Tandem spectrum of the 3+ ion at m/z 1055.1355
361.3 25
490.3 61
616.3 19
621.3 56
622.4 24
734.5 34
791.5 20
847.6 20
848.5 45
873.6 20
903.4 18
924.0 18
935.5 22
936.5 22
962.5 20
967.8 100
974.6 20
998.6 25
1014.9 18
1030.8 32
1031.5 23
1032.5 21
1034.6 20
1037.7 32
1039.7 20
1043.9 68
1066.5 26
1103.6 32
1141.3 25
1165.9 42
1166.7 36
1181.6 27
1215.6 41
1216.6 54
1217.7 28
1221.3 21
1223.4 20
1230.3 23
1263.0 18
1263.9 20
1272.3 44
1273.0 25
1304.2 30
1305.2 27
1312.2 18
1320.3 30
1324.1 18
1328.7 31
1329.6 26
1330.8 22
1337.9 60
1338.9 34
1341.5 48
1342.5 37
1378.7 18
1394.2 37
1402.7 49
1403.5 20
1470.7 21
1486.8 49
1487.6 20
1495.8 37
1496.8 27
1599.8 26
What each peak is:
* 361.3 = y2
* 490.3 = y3
* 621.3 = y4
* 734.5 = y5
* 848.5 = y6
* 935.5 = y7
* 1066.5 = y8
* 1181.6 = y9
* 1341.5 = y10
* 1470.7 = y11
* 873.6 = y13++
* 924.0 = y14++
* 974.6 = y15++
* 1030.8 = y16++
* 1103.6 = b10
* 1216.6 = b11
* 847.6 = b15++
* 1215.6 = b21++
* 1272.3 = b22++
* 1337.9 = b23++
* 1328.7 = b23-H2O++
* 622.4 = y4 isotope
* 1217.7 = b11 isotope
* 1342.5 = y10 isotope
Peptide: LKESQNTC(+57.02)AALTTFQEC(+57.02)DMSNLMEWR
ID confidence: very high
Theoretical neutral mass: 3162.3879 Da | Bond coverage: 14 of 25 | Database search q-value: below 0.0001 | Neutral mass: 3162.385 Da | Order not fixed by the main ion series: L1-A10, F14-Q15, W25-R26

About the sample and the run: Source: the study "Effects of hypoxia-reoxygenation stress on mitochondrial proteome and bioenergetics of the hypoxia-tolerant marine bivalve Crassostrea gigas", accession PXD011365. Organism: Magallana gigas. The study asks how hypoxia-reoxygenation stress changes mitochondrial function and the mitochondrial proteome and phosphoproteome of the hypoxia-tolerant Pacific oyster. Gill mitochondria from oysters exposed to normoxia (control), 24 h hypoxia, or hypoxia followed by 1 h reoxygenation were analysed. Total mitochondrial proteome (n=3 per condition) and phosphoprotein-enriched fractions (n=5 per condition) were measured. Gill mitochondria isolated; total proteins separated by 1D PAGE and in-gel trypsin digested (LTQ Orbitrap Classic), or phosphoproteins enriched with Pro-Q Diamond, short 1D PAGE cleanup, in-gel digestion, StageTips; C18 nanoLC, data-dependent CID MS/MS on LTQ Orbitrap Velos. Recorded for this sample: material: gill mitochondria; extract: phosphoprotein-enriched mitochondrial proteins. Digest: trypsin. Fragment tolerance: 0.5 m/z.